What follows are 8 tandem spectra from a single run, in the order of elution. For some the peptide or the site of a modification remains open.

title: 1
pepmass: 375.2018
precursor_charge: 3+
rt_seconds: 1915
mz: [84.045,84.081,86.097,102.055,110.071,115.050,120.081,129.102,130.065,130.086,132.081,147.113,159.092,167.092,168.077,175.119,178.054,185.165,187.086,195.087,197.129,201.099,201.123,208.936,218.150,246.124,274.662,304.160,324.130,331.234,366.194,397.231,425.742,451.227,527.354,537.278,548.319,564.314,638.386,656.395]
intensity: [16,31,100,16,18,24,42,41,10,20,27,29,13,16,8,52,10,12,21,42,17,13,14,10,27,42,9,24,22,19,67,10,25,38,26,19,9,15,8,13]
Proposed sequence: SWGHEPVLAK - very strong, 99%
Protein: 3-hydroxybutyryl-CoA dehydrogenase (RAM_45845, A0A9R0UDZ0)
Taxon: Amycolatopsis mediterranei
Annotated peaks:
* 84.05 = Imm-E-H2O
* 84.08 = Imm-K-NH3
* 86.10 = Imm-L/I
* 102.06 = Imm-E
* 110.07 = Imm-H
* 129.10 = y1-H2O
* 130.09 = y1-NH3
* 147.11 = y1
* 159.09 = Imm-W
* 201.12 = y2-NH3
* 218.15 = y2
* 246.12 = a2
* 324.13 = internal GHE
* 331.23 = y3
* 397.23 = y7^2+
* 425.74 = y8^2+
* 527.35 = y5
* 638.39 = y6-H2O
* 656.40 = y6

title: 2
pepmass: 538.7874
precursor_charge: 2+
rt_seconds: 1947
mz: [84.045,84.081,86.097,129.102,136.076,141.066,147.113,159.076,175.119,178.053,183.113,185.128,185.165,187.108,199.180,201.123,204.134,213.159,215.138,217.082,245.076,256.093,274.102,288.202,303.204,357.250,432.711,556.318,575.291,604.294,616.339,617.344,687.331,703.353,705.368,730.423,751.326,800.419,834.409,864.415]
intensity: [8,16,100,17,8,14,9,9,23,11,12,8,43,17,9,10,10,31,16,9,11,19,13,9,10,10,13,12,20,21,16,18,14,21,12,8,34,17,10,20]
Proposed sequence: VLIM[Oxidation]GEDVGK - very strong, 99%
Protein: Pyruvate dehydrogenase E1 component subunit beta (RAM_47270, A0A9R0UE81)
Taxon: Amycolatopsis mediterranei
Annotated peaks:
* 84.05 = Imm-E-H2O
* 84.08 = Imm-K-NH3
* 86.10 = Imm-L/I
* 129.10 = y1-H2O
* 147.11 = y1
* 185.17 = a2
* 187.11 = y2-NH3
* 204.13 = y2
* 213.16 = b2
* 217.08 = internal ED-CO
* 245.08 = internal ED
* 303.20 = y3
* 432.71 = y8^2+
* 604.29 = y6
* 687.33 = y7-CH4SO
* 751.33 = y7
* 800.42 = y8-CH4SO
* 864.42 = y8

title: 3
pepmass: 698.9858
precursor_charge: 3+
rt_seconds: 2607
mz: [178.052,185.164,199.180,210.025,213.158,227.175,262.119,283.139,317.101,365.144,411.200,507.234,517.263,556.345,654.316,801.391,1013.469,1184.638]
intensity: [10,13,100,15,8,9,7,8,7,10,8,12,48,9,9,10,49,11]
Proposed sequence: LIGDGYFNSDPDFHPDGTK - strong, 90%
Protein: Amidohydrolase-related domain-containing protein (RAM_41475, A0A9R0P5U6)
Taxon: Amycolatopsis mediterranei
Annotated peaks:
* 199.18 = a2
* 227.18 = b2
* 262.12 = internal FN
* 507.23 = y9^2+
* 517.26 = y5
* 654.32 = y6
* 801.39 = y7
* 1013.47 = y9

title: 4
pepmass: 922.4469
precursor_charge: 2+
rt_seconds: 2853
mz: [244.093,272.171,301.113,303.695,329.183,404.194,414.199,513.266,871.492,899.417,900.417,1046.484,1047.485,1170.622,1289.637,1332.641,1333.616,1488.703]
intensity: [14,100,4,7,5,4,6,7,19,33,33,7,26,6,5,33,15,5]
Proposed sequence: AGDLGVGDIFPTAENDPR - strong, 90%
Protein: DUF3027 domain-containing protein (RAM_43555, A0A9R0P6D2)
Taxon: Amycolatopsis mediterranei
Annotated peaks:
* 244.09 = b3
* 272.17 = y2
* 414.20 = b5
* 513.27 = b6
* 899.42 = y8
* 900.42 = y8 iso1
* 1046.48 = y9

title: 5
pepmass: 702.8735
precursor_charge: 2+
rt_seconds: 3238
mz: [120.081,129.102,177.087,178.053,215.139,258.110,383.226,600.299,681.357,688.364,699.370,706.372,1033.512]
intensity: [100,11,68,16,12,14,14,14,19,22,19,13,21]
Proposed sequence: AGLTAADVPLTAFTG - weak, 60%
Annotated peaks:
* 120.08 = Imm-F
* 177.09 = y2
* 215.14 = internal LT
* 258.11 = internal AAD
* 383.23 = internal PLTA
* 600.30 = b7
* 681.36 = b8-H2O
* 688.36 = y7-H2O
* 699.37 = b8
* 706.37 = y7

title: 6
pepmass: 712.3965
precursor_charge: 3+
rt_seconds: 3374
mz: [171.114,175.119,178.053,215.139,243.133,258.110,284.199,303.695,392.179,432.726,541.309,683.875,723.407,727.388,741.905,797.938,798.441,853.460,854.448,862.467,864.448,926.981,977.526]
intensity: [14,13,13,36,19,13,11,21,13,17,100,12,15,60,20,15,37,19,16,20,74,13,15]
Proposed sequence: LGLEQLDLYLIHWPTPAR - strong, 90%
Protein: Oxidoreductase (RAM_34775, A0A9R0P331)
Taxon: Amycolatopsis mediterranei
Annotated peaks:
* 171.11 = b2
* 175.12 = y1
* 215.14 = internal LE-CO
* 243.13 = internal LE
* 258.11 = internal EQ
* 284.20 = b3
* 392.18 = internal DLY
* 432.73 = y7^2+
* 541.31 = y5
* 683.88 = y11^2+
* 727.39 = y6
* 797.94 = b13^2+
* 853.46 = y14-NH3^2+
* 864.45 = y7
* 977.53 = y8

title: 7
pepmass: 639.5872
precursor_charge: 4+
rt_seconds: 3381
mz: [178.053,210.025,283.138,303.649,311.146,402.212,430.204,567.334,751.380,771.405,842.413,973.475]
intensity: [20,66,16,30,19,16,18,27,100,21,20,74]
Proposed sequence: SELAAELGALVPGGAFVSDGFGVVHR - weak, 60%
Annotated peaks:
* 283.14 = internal PGGA
* 567.33 = y5
* 751.38 = y15^2+
* 842.41 = b9
* 973.48 = y9

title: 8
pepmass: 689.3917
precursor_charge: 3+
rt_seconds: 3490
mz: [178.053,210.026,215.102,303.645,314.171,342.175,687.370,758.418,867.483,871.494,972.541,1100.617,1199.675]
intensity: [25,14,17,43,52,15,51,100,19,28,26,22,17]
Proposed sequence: VDVIGGGAVVVQTLAEQLAAR - strong, 90%
Protein: Ppx/GppA family phosphatase (RAM_42090, A0A9R0P638)
Taxon: Amycolatopsis mediterranei
Annotated peaks:
* 215.10 = b2
* 314.17 = b3
* 687.37 = y6
* 758.42 = y7
* 867.48 = b10
* 871.49 = y8
* 972.54 = y9
* 1100.62 = y10
* 1199.68 = y11

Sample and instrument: The biological source of the sample is Amycolatopsis mediterranei S699. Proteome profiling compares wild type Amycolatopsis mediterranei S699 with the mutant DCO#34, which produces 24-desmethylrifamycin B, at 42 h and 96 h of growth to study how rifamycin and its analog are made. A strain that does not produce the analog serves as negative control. Sample details: material: cells. Protein cleavage by trypsin. These spectra were measured on Q Exactive.